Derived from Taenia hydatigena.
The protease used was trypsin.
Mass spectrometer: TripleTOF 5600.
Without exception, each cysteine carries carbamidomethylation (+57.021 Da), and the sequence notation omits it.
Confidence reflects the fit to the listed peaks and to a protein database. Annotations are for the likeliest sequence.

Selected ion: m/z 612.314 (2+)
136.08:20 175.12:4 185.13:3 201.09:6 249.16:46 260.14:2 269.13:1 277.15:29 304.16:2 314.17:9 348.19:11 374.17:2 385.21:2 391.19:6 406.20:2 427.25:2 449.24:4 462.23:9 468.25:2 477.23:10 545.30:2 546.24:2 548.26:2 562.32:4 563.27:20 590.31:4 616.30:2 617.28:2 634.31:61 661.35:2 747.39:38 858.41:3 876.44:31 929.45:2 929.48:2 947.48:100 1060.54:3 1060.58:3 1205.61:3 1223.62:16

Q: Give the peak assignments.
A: imm(Y) at 136.08, y1+ at 175.12, internal-LA at 185.13, internal-AE at 201.09, a2+ at 249.16, b2+ at 277.15, y2+ at 304.16, internal-LAE at 314.17, b3+ at 348.19, y3-NH3+ at 374.17, y3+ at 391.19, internal-LAEI at 427.25, a4+ at 449.24, y4+ at 462.23, b4+ at 477.23, y5-NH3+ at 546.24, a5+ at 562.32, y5+ at 563.27, b5+ at 590.31, y6-H2O+ at 616.30, y6-NH3+ at 617.28, y6+ at 634.31, b6+ at 661.35, y7+ at 747.39, y8+ at 876.44, y9-H2O+ at 929.48, y9+ at 947.48, y10+ at 1060.58, prec+ at 1223.62

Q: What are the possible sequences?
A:
1. YLAEIATASER (confidence 0.99)